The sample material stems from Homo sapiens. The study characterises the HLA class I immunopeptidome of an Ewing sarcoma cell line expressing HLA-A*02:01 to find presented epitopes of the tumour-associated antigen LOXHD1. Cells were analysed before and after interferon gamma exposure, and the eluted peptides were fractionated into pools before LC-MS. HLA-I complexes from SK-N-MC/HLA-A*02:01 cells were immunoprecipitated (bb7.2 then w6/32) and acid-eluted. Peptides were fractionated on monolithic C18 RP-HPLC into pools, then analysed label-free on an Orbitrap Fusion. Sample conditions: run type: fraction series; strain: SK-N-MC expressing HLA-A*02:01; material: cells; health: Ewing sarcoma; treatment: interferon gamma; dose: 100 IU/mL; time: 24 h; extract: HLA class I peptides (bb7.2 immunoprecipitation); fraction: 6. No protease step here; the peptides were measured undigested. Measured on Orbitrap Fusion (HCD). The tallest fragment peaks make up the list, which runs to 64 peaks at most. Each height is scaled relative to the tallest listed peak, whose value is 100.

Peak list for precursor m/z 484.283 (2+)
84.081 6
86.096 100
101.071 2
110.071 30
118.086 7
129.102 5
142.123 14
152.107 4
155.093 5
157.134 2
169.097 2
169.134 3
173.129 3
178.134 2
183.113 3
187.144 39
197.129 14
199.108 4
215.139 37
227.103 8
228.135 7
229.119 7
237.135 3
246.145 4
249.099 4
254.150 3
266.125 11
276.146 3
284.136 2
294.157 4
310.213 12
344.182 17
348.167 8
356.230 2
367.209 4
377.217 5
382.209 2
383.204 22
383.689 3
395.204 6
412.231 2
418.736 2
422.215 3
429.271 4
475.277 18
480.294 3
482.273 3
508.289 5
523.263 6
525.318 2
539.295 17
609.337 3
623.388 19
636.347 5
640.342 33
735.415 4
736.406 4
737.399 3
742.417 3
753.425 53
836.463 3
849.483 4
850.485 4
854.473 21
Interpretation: ITLTGVHQV
Confidence in the match: very high
Other candidates: none close
Calculated mass: 966.5498 Da
Backbone bonds with an ion: 8 of 8
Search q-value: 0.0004
From protein: Calcyclin-binding protein (CACYBP, Q9HB71)
Residues the ladder does not order: none
Identified fragments: 86.096 is imm(L/I), 101.071 is imm(Q), 110.071 is imm(H), 118.086 is y1, 187.144 is a2, 197.129 is b2-H2O, 215.139 is b2, 228.135 is y2-H2O, 229.119 is y2-NH3, 237.135 is int. VH, 246.145 is y2, 266.125 is int. HQ, 294.157 is int. GVH, 310.213 is b3-H2O, 377.217 is y7++, 383.204 is y3, 395.204 is int. TGVH, 418.736 is y8-H2O++, 422.215 is int. GVHQ, 429.271 is b4, 475.277 is precursor-H2O++, 482.273 is y4, 539.295 is y5, 640.342 is y6, 735.415 is y7-H2O, 736.406 is y7-NH3, 753.425 is y7, 836.463 is y8-H2O, 850.485 is b8, 854.473 is y8